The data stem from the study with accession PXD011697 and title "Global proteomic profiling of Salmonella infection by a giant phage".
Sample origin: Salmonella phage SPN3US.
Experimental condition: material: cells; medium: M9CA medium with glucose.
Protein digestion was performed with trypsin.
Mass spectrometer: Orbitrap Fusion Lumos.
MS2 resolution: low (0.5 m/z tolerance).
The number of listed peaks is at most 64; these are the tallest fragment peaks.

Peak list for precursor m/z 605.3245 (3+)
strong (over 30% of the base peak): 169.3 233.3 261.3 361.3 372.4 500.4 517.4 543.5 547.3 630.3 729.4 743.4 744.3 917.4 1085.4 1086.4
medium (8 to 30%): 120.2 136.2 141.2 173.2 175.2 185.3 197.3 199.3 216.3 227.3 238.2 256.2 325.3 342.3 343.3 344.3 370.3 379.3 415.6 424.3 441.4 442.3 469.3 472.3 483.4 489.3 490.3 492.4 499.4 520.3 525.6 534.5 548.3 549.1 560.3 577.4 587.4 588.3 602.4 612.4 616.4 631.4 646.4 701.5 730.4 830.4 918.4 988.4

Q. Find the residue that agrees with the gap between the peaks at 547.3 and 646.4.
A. The distance between the peaks is 99.1, which fits the residue mass of valine (V), 99.1.

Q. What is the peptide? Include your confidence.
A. LFAGAGIVPASSPVGEWR
Conf.: 99%
Close rivals: none close

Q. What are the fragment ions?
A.
175.2,y1+
233.3,a2+
261.3,b2+
361.3,y2+
372.4,y6++
489.3,a6+
517.4,b6+
543.5,y10++
547.3,y4+
548.3,y4+ M+1
602.4,a7+
612.4,b7-H2O+
630.3,b7+
631.4,b7+ M+1
646.4,y5+
701.5,a8+
729.4,b8+
730.4,b8+ M+1
743.4,y6+
744.3,y6+ M+1
830.4,y7+
917.4,y8+
918.4,y8+ M+1
988.4,y9+
1085.4,y10+
1086.4,y10+ M+1